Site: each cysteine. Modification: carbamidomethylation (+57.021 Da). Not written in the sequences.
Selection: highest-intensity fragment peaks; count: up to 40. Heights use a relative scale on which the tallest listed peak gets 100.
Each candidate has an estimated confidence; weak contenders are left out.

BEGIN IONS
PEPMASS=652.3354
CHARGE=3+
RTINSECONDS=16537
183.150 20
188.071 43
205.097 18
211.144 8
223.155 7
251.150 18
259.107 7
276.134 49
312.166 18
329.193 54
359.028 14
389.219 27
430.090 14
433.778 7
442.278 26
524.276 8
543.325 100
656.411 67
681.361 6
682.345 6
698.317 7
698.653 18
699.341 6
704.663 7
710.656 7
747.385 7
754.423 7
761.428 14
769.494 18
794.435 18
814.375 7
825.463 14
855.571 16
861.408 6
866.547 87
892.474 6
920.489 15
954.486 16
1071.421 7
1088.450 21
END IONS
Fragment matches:
- 329.193: y3
- 442.278: y4
- 543.325: y5
- 656.411: y6
- 769.494: y7
- 866.547: y8
- 433.778: y8(2+)
- 276.134: b2
- 389.219: b3
- 814.375: b6
- 1088.450: b8
- 312.166: y3-17
- 259.107: b2-17
- 1071.421: b8-17
- 183.150: PL-28 internal
- 211.144: PL internal
Rank 1: FQIYFDNCPLLTIPGR isolated at M+1
Assignment confidence: 90%
Lower-ranked matches: none found
Formula: C91H136N22O24S | Calculated monoisotopic mass: 1952.9819 Da | Cleavages seen: 9 of 15 | Organism: Homo sapiens

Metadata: The sample was taken from Homo sapiens. Experimental condition: material: cell lysate tryptic digest; method: 1D RP UHPLC-MS/MS, 360 min gradient. For digestion, trypsin was used. Fragmented using HCD.